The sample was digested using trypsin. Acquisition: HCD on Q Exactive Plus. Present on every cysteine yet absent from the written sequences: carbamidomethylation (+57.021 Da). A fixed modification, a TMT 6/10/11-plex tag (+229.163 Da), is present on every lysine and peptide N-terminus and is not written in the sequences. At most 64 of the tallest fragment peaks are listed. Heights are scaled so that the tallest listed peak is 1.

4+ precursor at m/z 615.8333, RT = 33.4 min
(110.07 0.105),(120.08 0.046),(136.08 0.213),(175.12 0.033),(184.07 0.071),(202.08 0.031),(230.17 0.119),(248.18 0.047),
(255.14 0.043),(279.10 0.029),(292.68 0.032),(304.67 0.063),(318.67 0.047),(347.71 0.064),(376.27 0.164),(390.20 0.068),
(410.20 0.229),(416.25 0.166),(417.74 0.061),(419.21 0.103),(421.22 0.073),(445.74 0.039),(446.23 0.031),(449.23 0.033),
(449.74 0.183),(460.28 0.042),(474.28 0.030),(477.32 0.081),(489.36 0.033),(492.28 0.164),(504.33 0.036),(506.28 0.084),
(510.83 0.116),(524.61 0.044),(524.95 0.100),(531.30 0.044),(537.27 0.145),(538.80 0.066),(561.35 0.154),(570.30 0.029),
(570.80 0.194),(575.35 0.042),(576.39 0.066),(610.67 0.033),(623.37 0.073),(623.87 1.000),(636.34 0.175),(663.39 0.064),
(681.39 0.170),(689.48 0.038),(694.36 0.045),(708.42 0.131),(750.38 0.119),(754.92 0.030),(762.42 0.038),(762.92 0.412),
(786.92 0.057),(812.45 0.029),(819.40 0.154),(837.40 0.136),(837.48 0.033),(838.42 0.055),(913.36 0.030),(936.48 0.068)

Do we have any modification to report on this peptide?
No reportable modification.

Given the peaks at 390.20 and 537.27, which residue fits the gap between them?
The gap is 147.07, which matches phenylalanine (F), residue mass 147.07.

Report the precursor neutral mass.
2459.304 Da [(m/z − 1.00728) × 4].

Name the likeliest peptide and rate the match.
CFVNSVYDPEKGETK - firm, 99%

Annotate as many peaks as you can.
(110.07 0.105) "unassigned",(120.08 0.046) "immonium F",(136.08 0.213) "immonium Y",(175.12 0.033) "unassigned",(184.07 0.071) "internal-NS-18",(202.08 0.031) "internal-NS",(230.17 0.119) "cleaved tag",(248.18 0.047) "unassigned",
(255.14 0.043) "unassigned",(279.10 0.029) "internal-YD",(292.68 0.032) "unassigned",(304.67 0.063) "unassigned",(318.67 0.047) "unassigned",(347.71 0.064) "unassigned",(376.27 0.164) "y1",(390.20 0.068) "b1",
(410.20 0.229) "unassigned",(416.25 0.166) "y7^3+",(417.74 0.061) "unassigned",(419.21 0.103) "unassigned",(421.22 0.073) "unassigned",(445.74 0.039) "unassigned",(446.23 0.031) "unassigned",(449.23 0.033) "unassigned",
(449.74 0.183) "unassigned",(460.28 0.042) "unassigned",(474.28 0.030) "unassigned",(477.32 0.081) "y2",(489.36 0.033) "unassigned",(492.28 0.164) "unassigned",(504.33 0.036) "unassigned",(506.28 0.084) "unassigned",
(510.83 0.116) "y5^2+",(524.61 0.044) "unassigned",(524.95 0.100) "unassigned",(531.30 0.044) "unassigned",(537.27 0.145) "b2",(538.80 0.066) "unassigned",(561.35 0.154) "unassigned",(570.30 0.029) "unassigned",
(570.80 0.194) "unassigned",(575.35 0.042) "y6^2+",(576.39 0.066) "unassigned",(610.67 0.033) "unassigned",(623.37 0.073) "unassigned",(623.87 1.000) "y7^2+",(636.34 0.175) "b3",(663.39 0.064) "y4",
(681.39 0.170) "y8^2+",(689.48 0.038) "unassigned",(694.36 0.045) "unassigned",(708.42 0.131) "unassigned",(750.38 0.119) "b4",(754.92 0.030) "unassigned",(762.42 0.038) "unassigned",(762.92 0.412) "y9^2+",
(786.92 0.057) "unassigned",(812.45 0.029) "y10^2+",(819.40 0.154) "b5-18",(837.40 0.136) "unassigned",(837.48 0.033) "unassigned",(838.42 0.055) "unassigned",(913.36 0.030) "unassigned",(936.48 0.068) "b6"

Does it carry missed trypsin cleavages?
Missed cleavage count: 1; located after K11.